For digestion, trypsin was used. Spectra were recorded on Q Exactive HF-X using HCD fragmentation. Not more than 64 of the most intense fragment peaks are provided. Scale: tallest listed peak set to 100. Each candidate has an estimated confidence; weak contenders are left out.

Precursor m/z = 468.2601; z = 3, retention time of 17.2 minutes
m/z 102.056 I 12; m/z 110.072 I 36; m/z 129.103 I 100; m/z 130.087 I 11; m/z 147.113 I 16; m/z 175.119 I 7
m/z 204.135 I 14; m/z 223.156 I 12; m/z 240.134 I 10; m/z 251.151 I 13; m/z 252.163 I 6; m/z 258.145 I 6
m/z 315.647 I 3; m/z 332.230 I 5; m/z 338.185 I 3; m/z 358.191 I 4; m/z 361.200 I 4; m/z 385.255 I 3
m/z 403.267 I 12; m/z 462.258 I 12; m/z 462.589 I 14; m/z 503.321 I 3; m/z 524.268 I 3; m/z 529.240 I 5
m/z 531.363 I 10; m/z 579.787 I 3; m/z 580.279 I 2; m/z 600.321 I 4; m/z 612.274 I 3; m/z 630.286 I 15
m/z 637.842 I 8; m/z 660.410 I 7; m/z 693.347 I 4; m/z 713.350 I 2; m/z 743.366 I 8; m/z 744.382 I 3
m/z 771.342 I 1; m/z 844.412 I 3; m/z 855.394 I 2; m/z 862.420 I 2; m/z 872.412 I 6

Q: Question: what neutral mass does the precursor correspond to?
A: Take the m/z, subtract 1.00728, multiply what remains by 3, and you get 1401.758 Da.

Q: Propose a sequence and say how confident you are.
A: NERETLEKAKGK, 99%

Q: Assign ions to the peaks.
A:
  147.113 y1
  204.135 y2
  332.230 y3
  403.267 y4
  531.363 y5
  660.410 y6
  529.240 b4
  630.286 b5
  315.647 b5^2
  743.366 b6
  872.412 b7
  600.321 b10^2
  129.103 y1-18
  130.087 y1-17
  385.255 y4-18
  612.274 b5-18
  855.394 b7-17
  844.412 a7
  462.258 parent-18^3
  462.589 parent-17^3
  102.056 imm. E

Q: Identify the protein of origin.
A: Targeting protein for Xklp2 (Tpx2, A2APB8), residues 184 to 195.

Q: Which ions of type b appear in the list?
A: b4, b5, b6, b7 and b10.